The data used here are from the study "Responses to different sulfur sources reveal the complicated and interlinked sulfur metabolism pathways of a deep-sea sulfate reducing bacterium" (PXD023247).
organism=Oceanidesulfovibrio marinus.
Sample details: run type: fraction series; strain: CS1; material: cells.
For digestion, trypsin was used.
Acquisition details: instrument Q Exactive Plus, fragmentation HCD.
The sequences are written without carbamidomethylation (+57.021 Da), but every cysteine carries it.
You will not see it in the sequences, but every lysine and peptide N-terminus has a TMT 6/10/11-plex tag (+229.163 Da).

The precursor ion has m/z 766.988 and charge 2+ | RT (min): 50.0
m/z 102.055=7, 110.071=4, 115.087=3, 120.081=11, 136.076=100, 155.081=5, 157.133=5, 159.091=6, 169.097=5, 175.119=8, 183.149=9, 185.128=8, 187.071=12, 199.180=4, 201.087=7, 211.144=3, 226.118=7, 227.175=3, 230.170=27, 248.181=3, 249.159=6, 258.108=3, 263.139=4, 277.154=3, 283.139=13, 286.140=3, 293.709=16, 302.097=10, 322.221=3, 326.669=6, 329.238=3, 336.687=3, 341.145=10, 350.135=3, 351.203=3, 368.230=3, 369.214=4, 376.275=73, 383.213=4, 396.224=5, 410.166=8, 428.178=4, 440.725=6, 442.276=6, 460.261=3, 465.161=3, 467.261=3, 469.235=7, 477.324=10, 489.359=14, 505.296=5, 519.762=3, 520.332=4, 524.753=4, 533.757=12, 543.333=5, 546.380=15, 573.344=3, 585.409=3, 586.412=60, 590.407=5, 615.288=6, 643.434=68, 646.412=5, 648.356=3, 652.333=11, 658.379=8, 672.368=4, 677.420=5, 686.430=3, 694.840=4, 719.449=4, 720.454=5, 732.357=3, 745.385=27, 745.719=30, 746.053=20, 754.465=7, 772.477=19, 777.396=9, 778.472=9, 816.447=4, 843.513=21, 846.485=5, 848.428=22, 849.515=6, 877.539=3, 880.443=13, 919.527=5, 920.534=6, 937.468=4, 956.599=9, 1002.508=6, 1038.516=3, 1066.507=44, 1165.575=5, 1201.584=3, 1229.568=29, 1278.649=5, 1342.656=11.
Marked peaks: 376.275 y1 | 520.332 y3 | 460.261 b2 | 573.344 b3 | 686.430 b4 | 102.055 immonium E | 230.170 tag ion
Suggested sequence: TEIITLIGSK, 50% or TELGRRLTK via the M+1 peak, 5% or another sequence or form, 45%
More than one peptide fits the precursor and some of the fragments.